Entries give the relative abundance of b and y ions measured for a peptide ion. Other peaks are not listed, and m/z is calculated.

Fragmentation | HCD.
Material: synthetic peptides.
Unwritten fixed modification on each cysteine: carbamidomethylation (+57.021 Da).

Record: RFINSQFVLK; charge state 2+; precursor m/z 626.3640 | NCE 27
MZ = 147.113; intensity = 478; assignment = y1
MZ = 260.197; intensity = 594; assignment = y2
MZ = 309.672; intensity = 18; assignment = b5++
MZ = 359.265; intensity = 114; assignment = y3
MZ = 373.701; intensity = 119; assignment = b6++
MZ = 417.261; intensity = 28; assignment = b3
MZ = 447.235; intensity = 385; assignment = b7++
MZ = 496.769; intensity = 186; assignment = b8++
MZ = 506.334; intensity = 64; assignment = y4
MZ = 531.304; intensity = 44; assignment = b4
MZ = 553.311; intensity = 31; assignment = b9++
MZ = 721.424; intensity = 13; assignment = y6
MZ = 746.394; intensity = 427; assignment = b6
MZ = 835.467; intensity = 19; assignment = y7
MZ = 893.463; intensity = 627; assignment = b7
MZ = 948.551; intensity = 14; assignment = y8
MZ = 992.531; intensity = 999; assignment = b8
MZ = 1095.620; intensity = 52; assignment = y9
MZ = 1105.615; intensity = 563; assignment = b9

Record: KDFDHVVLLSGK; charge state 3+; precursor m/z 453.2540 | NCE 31
MZ = 147.113; intensity = 230; assignment = y1
MZ = 204.134; intensity = 395; assignment = y2
MZ = 244.129; intensity = 37; assignment = b2
MZ = 259.171; intensity = 5; assignment = y5++
MZ = 291.166; intensity = 976; assignment = y3
MZ = 322.145; intensity = 470; assignment = b5++
MZ = 371.680; intensity = 236; assignment = b6++
MZ = 391.198; intensity = 31; assignment = b3
MZ = 404.250; intensity = 607; assignment = y4
MZ = 421.214; intensity = 165; assignment = b7++
MZ = 426.769; intensity = 181; assignment = y8++
MZ = 477.756; intensity = 87; assignment = b8++
MZ = 484.282; intensity = 74; assignment = y9++
MZ = 506.225; intensity = 283; assignment = b4
MZ = 517.334; intensity = 759; assignment = y5
MZ = 534.298; intensity = 18; assignment = b9++
MZ = 557.816; intensity = 100; assignment = y10++
MZ = 606.325; intensity = 80; assignment = b11++
MZ = 615.330; intensity = 349; assignment = y11++
MZ = 616.403; intensity = 974; assignment = y6
MZ = 643.283; intensity = 999; assignment = b5
MZ = 715.471; intensity = 228; assignment = y7
MZ = 742.352; intensity = 159; assignment = b6
MZ = 841.420; intensity = 81; assignment = b7
MZ = 852.530; intensity = 36; assignment = y8
MZ = 954.504; intensity = 51; assignment = b8
MZ = 967.557; intensity = 37; assignment = y9

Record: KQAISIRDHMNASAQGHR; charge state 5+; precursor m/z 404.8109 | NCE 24
MZ = 110.071; intensity = 141; assignment = Imm-H
MZ = 156.593; intensity = 122; assignment = y2++
MZ = 175.119; intensity = 406; assignment = y1
MZ = 185.103; intensity = 108; assignment = y3++
MZ = 249.133; intensity = 60; assignment = y4++
MZ = 284.651; intensity = 70; assignment = y5++
MZ = 312.178; intensity = 274; assignment = y2
MZ = 324.487; intensity = 170; assignment = y9+++
MZ = 328.167; intensity = 148; assignment = y6++
MZ = 350.533; intensity = 68; assignment = b9+++
MZ = 363.686; intensity = 250; assignment = y7++
MZ = 369.199; intensity = 999; assignment = y3
MZ = 394.213; intensity = 243; assignment = b10+++
MZ = 420.707; intensity = 478; assignment = y8++
MZ = 432.228; intensity = 292; assignment = b11+++
MZ = 455.907; intensity = 273; assignment = b12+++
MZ = 456.767; intensity = 79; assignment = b8++
MZ = 484.917; intensity = 344; assignment = b13+++
MZ = 486.227; intensity = 60; assignment = y9++
MZ = 497.258; intensity = 355; assignment = y4
MZ = 508.596; intensity = 192; assignment = b14+++
MZ = 525.296; intensity = 846; assignment = b9++
MZ = 527.255; intensity = 366; assignment = y14+++
MZ = 551.283; intensity = 113; assignment = b15+++
MZ = 564.950; intensity = 100; assignment = y15+++
MZ = 568.295; intensity = 159; assignment = y5
MZ = 590.816; intensity = 98; assignment = b10++
MZ = 655.327; intensity = 199; assignment = y6
MZ = 683.356; intensity = 66; assignment = b12++
MZ = 726.872; intensity = 90; assignment = b13++

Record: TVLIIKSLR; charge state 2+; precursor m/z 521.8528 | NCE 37
MZ = 175.119; intensity = 327; assignment = y1
MZ = 201.123; intensity = 999; assignment = b2
MZ = 288.203; intensity = 46; assignment = y2
MZ = 308.711; intensity = 29; assignment = y5++
MZ = 314.207; intensity = 149; assignment = b3
MZ = 365.253; intensity = 19; assignment = y6++
MZ = 375.235; intensity = 146; assignment = y3
MZ = 421.795; intensity = 97; assignment = y7++
MZ = 427.292; intensity = 24; assignment = b4
MZ = 503.330; intensity = 209; assignment = y4
MZ = 616.414; intensity = 393; assignment = y5
MZ = 729.498; intensity = 288; assignment = y6
MZ = 842.582; intensity = 406; assignment = y7

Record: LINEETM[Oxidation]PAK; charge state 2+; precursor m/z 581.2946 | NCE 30
MZ = 147.113; intensity = 65; assignment = y1
MZ = 218.150; intensity = 19; assignment = y2
MZ = 227.175; intensity = 461; assignment = b2
MZ = 315.203; intensity = 276; assignment = y3
MZ = 341.218; intensity = 116; assignment = b3
MZ = 462.238; intensity = 53; assignment = y4
MZ = 468.211; intensity = 125; assignment = y8++
MZ = 470.261; intensity = 30; assignment = b4
MZ = 524.753; intensity = 89; assignment = y9++
MZ = 563.286; intensity = 194; assignment = y5
MZ = 599.304; intensity = 57; assignment = b5
MZ = 692.328; intensity = 212; assignment = y6
MZ = 821.371; intensity = 205; assignment = y7
MZ = 847.387; intensity = 20; assignment = b7
MZ = 935.414; intensity = 999; assignment = y8
MZ = 1048.498; intensity = 70; assignment = y9

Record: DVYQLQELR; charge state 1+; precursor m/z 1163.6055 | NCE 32
MZ = 175.119; intensity = 490; assignment = y1
MZ = 215.103; intensity = 116; assignment = b2
MZ = 288.203; intensity = 536; assignment = y2
MZ = 378.166; intensity = 225; assignment = b3
MZ = 417.246; intensity = 99; assignment = y3
MZ = 506.225; intensity = 443; assignment = b4
MZ = 545.304; intensity = 100; assignment = y4
MZ = 619.309; intensity = 298; assignment = b5
MZ = 658.388; intensity = 95; assignment = y5
MZ = 747.367; intensity = 72; assignment = b6
MZ = 786.447; intensity = 77; assignment = y6
MZ = 876.410; intensity = 134; assignment = b7
MZ = 949.510; intensity = 79; assignment = y7
MZ = 989.494; intensity = 38; assignment = b8
MZ = 1048.579; intensity = 999; assignment = y8

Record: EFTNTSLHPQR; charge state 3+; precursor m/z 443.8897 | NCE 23
MZ = 175.119; intensity = 36; assignment = y1
MZ = 200.619; intensity = 32; assignment = y3++
MZ = 269.148; intensity = 80; assignment = y4++
MZ = 277.118; intensity = 47; assignment = b2
MZ = 303.178; intensity = 23; assignment = y2
MZ = 325.690; intensity = 59; assignment = y5++
MZ = 369.206; intensity = 304; assignment = y6++
MZ = 400.230; intensity = 299; assignment = y3
MZ = 419.730; intensity = 697; assignment = y7++
MZ = 476.752; intensity = 749; assignment = y8++
MZ = 527.275; intensity = 999; assignment = y9++
MZ = 537.289; intensity = 133; assignment = y4
MZ = 600.810; intensity = 52; assignment = y10++
MZ = 650.373; intensity = 42; assignment = y5
MZ = 737.405; intensity = 52; assignment = y6
MZ = 838.453; intensity = 27; assignment = y7